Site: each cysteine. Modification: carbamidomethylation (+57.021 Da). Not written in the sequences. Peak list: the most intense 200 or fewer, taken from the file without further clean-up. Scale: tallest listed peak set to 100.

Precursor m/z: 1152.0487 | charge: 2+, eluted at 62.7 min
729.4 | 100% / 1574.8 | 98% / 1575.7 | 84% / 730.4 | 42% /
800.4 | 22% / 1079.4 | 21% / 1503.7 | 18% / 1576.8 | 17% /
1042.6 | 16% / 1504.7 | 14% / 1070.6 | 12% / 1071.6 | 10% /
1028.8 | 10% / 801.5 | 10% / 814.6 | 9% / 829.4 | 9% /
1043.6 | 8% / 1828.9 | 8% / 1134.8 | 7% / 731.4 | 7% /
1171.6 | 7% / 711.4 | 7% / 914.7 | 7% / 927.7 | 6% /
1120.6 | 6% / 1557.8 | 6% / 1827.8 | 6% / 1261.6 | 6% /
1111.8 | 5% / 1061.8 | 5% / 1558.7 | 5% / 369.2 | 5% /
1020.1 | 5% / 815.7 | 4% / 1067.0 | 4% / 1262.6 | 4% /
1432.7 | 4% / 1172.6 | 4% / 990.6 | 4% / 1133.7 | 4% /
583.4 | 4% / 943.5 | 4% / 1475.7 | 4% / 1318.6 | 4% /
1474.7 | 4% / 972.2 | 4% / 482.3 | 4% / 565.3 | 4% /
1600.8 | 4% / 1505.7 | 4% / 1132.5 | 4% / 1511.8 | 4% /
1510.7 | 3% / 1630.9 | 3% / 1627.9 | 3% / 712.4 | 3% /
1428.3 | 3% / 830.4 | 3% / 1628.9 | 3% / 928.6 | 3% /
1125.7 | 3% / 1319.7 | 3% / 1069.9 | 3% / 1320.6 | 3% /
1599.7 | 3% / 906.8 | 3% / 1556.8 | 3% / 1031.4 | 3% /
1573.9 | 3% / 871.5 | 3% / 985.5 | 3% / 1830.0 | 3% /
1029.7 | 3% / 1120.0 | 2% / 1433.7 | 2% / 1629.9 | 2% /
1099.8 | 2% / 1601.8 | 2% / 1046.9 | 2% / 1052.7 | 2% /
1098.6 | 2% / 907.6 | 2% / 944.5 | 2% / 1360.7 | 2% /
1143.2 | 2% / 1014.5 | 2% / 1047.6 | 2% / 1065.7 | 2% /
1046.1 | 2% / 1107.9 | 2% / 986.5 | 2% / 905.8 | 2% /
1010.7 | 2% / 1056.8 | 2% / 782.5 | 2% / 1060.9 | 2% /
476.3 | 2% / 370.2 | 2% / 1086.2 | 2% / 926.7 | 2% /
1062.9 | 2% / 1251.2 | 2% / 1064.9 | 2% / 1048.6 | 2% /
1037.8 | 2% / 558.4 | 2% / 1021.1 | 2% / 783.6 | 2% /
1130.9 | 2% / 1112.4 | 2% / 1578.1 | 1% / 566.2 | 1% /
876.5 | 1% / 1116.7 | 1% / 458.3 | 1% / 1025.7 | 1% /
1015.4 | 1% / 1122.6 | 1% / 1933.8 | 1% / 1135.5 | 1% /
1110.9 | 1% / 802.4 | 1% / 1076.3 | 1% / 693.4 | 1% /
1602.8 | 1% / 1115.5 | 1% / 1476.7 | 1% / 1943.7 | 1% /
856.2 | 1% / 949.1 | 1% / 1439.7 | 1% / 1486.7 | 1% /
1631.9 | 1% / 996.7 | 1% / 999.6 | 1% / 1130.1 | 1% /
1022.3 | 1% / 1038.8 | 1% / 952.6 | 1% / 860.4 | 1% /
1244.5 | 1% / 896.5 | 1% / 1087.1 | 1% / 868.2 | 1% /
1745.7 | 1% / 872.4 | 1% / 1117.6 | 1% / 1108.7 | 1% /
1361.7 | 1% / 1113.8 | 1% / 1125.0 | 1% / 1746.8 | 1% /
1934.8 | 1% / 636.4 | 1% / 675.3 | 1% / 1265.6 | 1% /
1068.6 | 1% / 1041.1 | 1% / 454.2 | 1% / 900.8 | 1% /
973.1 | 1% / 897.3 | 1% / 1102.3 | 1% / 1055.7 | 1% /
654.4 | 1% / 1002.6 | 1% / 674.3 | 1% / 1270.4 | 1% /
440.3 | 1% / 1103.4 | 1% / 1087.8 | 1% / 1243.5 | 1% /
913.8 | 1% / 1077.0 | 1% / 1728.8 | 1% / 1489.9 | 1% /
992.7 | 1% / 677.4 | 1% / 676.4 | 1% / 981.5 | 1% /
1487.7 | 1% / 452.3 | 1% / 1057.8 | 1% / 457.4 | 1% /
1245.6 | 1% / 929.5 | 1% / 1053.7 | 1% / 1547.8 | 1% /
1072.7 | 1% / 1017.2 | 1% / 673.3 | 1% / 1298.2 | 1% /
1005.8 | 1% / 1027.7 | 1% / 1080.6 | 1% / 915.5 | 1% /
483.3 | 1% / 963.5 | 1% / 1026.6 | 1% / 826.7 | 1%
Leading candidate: RNVSTGDVNVEM[Oxidation]NAAPGVDLTQ
ID confidence: 0.99
Modified residues: oxidation on M12; Molecular formula: C93H155N29O37S; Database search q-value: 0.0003; Protein match: Keratin, type I cytoskeletal 10 (KRT10, P13645); Position in protein: 295-316; Peptide ends: one end was not made by the enzyme
Ion assignments:
  729.4 y7
  1574.8 b15
  1575.7 b15 M+1
  800.4 y8
  1079.4 b21^2+
  1503.7 b14
  1042.6 b10
  1504.7 b14 M+1
  1028.8 b20^2+
  829.4 b8
  1043.6 b10 M+1
  1828.9 y18-H2O
  1171.6 b11
  711.4 y7-H2O
  1557.8 b15-NH3
  1827.8 b18
  1261.6 y12
  1558.7 b15-NH3 M+1
  1262.6 y12 M+1
  1432.7 b13
  1172.6 b11 M+1
  943.5 b9
  1475.7 a14
  1318.6 b12
  1474.7 y14
  1132.5 y11
  830.4 b8 M+1
  1319.7 b12 M+1
  871.5 y9
  985.5 y10
  1830.0 y18-H2O M+1
  1433.7 b13 M+1
  944.5 b9 M+1
  986.5 y10 M+1
  872.4 y9 M+1

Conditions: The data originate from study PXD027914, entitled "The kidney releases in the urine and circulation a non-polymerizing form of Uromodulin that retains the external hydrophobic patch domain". Sample origin: Homo sapiens. Conditions of this sample: method: Orbitrap Fusion Lumos, chymotrypsin digest, CID. Digestion enzyme: chymotrypsin. These are CID spectra. The fragment scans are low resolution (about ±0.5 m/z).